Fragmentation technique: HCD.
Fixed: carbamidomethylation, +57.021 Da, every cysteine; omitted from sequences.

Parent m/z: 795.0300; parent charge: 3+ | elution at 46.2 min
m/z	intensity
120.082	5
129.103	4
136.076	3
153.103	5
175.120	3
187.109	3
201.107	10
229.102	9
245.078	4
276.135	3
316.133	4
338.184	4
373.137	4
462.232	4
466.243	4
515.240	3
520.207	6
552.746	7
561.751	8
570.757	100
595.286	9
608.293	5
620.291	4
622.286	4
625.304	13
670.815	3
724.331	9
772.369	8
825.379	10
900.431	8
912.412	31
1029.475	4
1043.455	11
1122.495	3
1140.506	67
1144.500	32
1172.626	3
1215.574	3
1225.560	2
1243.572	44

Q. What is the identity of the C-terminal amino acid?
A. The residue is arginine (R).

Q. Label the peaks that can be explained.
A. y(1) at 175.12; y(2) at 338.18; y(3) at 466.24; y(4) at 595.29; y(5) at 724.33; y(6) at 825.38; y(7) at 912.41; y(8) at 1043.46; y(9) at 1140.51; y(9)^2 at 570.76; y(10)^2 at 620.29; b(4) at 462.23; b(5) at 625.30; b(6) at 772.37; b(7) at 900.43; b(8) at 1029.48; b(8)^2 at 515.24; b(9) at 1144.50; b(10) at 1243.57; b(10)^2 at 622.29; b(11)^2 at 670.82; y(9)-H2O at 1122.50; y(9)-H2O^2 at 561.75; b(10)-H2O at 1225.56; a(10) at 1215.57; int. PM-CO at 201.11; int. PM at 229.10; int. ED at 245.08; int. FQ at 276.14; int. PMS at 316.13; int. QED at 373.14; int. FQED at 520.21; F immonium at 120.08; Y immonium at 136.08

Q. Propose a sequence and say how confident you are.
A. KFDAYFQEDVPMSTEEQYR, very strong, 99%

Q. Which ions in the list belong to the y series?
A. y1, y2, y3, y4, y5, y6, y7, y8, y9 and y10.

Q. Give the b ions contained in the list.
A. b4, b5, b6, b7, b8, b9, b10 and b11.

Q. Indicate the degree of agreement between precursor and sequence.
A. By calculation the m/z is 795.0231, which means an error of +8.7 ppm.